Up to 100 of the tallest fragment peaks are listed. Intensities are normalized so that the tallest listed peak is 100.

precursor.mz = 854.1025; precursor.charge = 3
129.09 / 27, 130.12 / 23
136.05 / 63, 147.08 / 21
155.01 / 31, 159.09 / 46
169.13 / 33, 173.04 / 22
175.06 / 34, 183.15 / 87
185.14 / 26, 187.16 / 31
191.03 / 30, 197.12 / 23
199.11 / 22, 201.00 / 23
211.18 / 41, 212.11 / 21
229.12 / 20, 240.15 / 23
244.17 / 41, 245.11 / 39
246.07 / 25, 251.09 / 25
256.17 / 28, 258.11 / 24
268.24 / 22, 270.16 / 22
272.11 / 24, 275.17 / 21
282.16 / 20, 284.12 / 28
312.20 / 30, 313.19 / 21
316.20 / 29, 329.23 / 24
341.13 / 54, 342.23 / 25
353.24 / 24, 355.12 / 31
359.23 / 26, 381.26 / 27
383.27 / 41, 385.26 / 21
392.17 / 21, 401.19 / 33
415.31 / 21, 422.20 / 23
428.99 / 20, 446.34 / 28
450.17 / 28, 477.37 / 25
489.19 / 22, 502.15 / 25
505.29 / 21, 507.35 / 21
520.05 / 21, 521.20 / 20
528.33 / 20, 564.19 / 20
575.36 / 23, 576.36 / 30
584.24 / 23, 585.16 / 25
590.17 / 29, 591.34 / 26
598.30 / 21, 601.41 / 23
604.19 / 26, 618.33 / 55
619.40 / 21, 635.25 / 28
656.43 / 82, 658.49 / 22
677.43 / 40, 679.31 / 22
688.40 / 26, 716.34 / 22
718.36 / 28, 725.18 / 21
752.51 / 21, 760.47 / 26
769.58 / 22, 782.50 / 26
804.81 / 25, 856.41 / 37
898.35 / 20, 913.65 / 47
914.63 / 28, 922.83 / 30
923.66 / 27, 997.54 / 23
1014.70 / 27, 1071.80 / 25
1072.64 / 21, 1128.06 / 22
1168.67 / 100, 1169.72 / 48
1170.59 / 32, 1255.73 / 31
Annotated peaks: 175.06 (y1), 359.23 (y3), 446.34 (y4), 656.43 (y6), 769.58 (y7), 385.26 (y7 2+), 856.41 (y8), 428.99 (y8 2+), 913.65 (y9), 1014.70 (y10), 1168.67 (y12), 585.16 (y12 2+), 169.13 (b2), 256.17 (b3), 353.24 (b4), 450.17 (b5), 229.12 (y2-NH3), 752.51 (y7-NH3), 618.33 (b6-H2O), 422.20 (a5), 725.18 (y14 2+ or b15-H3PO4 2+), 997.54 (b10-H2O or y10-NH3), 159.09 (imm(W)), 619.40 (b6-H2O isotope), 1169.72 (y12 isotope)
Leading candidate: APSPPWPPQGPLS[Phospho]PGTGSLPLSIAR
Match probability: 0.90
Lower-ranked matches: APS[Phospho]PPWPPQGPLSPGTGSLPLSIAR 0.10
Molecular formula: C114H179N30O35P; Calculated mass: 2559.2887 Da; Matched intensity: 29%; Cleavages seen: 13 of 24; Protein's organism: Mus musculus; Order not shown by the fragments: A1-P2, W6-S13, P14-G15, P20-L21, I23-A24

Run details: Organism: Mus musculus. Analysis was carried out on Orbitrap Fusion Lumos. Fragment tolerance: 0.5 m/z.